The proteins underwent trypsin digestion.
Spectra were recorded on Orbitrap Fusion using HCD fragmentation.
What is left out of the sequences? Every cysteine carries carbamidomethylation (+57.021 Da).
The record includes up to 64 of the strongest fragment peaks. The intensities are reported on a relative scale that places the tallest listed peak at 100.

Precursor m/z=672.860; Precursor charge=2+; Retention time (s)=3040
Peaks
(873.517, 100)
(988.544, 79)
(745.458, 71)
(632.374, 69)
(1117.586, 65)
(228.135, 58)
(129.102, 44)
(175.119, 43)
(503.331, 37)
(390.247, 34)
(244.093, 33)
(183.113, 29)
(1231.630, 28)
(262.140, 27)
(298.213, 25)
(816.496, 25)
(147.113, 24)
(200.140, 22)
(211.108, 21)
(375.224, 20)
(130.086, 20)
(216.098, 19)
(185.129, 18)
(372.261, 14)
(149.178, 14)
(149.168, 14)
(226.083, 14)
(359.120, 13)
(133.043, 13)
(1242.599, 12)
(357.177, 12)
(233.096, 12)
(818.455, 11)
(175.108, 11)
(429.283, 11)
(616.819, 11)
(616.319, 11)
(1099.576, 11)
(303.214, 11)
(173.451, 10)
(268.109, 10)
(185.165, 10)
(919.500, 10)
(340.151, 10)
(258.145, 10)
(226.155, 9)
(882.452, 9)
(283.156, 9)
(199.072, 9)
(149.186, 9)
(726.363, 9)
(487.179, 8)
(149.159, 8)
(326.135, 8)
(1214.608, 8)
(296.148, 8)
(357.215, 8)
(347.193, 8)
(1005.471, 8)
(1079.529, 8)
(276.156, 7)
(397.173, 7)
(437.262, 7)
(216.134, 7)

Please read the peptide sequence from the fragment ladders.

Precursor record: m/z 672.860 | charge 2+ | neutral mass 1343.705 Da.

y series, C-terminal residue first, counted from water plus a proton (19.018):
y1 175.119: +156.101 = R
y2 303.214: +128.095 = K
y3 390.247: +87.033 = S
y4 503.331: +113.084 = L/I
y5 632.374: +129.043 = E
y6 745.458: +113.084 = L/I
y7 816.496: +71.038 = A
y8 873.517: +57.021 = G
y9 988.544: +115.027 = D
y10 1117.586: +129.042 = E
y11 1231.630: +114.044 = N
From the final y ion to the whole peptide (MH+): 113.08 = L/I

The b ladder begins at 1.007 (a proton) and is read from the N-terminus:
b2 228.135: +227.128 = perhaps A + R, or L/I + N, or Q + V (order unknown)
b3 357.177: +129.042 = E

The matched peptide is INEDGAIEISKR, calculated mass 1343.704 Da. The ladders do not distinguish L from I.

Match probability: 99%
Explained peaks:
y1+: 175.119
internal AI: 185.129
a2+: 200.140
b2-NH3+: 211.108
internal NE-CO: 216.098
internal SK: 216.134
internal NE-H2O: 226.083
b2+: 228.135
internal NE: 244.093
y2+: 303.214
b3-NH3+: 340.151
b3+: 357.177
internal NED: 359.120
y3+: 390.247
y8++: 437.262
y4+: 503.331
y11++: 616.319
y11++ isotope: 616.819
y5+: 632.374
y6+: 745.458
y7+: 816.496
y8+: 873.517
y9+: 988.544
y10-H2O+: 1099.576
y10+: 1117.586
y11-NH3+: 1214.608
y11+: 1231.630